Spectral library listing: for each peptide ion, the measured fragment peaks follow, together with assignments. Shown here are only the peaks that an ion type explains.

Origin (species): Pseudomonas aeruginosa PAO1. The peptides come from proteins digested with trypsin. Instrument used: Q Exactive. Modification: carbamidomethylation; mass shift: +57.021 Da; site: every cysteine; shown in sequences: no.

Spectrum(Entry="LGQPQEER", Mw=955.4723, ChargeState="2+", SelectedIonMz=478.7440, peak_list=[(658.3172,1000,"y5"),(175.1194,331,"y1"),(304.1617,152,"y2"),(329.6606,143,"y5^2+"),(843.4006,126,"y7"),(561.2636,116,"y4"),(226.1206,92,"QP internal"),(171.1131,88,"b2")])
Estimated probability: 0.99